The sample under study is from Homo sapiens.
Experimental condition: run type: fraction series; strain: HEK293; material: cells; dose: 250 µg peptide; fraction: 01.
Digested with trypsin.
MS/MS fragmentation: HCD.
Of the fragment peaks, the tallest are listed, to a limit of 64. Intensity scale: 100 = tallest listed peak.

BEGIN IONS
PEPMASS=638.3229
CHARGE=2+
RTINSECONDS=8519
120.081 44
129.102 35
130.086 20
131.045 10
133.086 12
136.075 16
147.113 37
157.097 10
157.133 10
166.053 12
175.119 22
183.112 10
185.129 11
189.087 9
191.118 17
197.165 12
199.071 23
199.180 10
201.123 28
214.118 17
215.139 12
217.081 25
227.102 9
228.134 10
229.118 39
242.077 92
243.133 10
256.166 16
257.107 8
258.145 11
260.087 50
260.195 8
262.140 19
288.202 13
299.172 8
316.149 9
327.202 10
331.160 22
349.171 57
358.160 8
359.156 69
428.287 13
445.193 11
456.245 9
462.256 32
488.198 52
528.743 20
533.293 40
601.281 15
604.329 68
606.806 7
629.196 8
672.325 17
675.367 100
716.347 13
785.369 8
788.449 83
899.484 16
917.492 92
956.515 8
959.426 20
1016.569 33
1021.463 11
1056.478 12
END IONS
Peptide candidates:
#1 [Carbamyl]-SEVELAAALSDK (very high)
Modifications: carbamylation on the N-terminus | Backbone bonds with an ion: 11 of 11 | Protein: Lamin-B2 (LMNB2, Q03252) | Residues: 159-170 | Taxon: Homo sapiens | Order taken from the database: none
Annotated peaks: {"y1-H2O": 129.10, "y1-NH3": 130.09, "b1": 131.05, "y1": 147.11, "internal LA-CO": 157.13, "internal LS-H2O": 183.11, "internal LA": 185.13, "internal LS": 201.12, "internal AAA": 214.12, "internal EL-CO": 215.14, "internal EV": 229.12, "b2-H2O": 242.08, "internal EL": 243.13, "internal LAA": 256.17, "b2": 260.09, "y2": 262.14, "internal LSD": 316.15, "internal LAAA": 327.20, "a3": 331.16, "y3": 349.17, "internal EVE": 358.16, "b3": 359.16, "y4": 462.26, "b4": 488.20, "y5": 533.29, "b5": 601.28, "y6": 604.33, "b6": 672.33, "y7": 675.37, "y8": 788.45, "y9-H2O": 899.48, "y9": 917.49, "y10": 1016.57}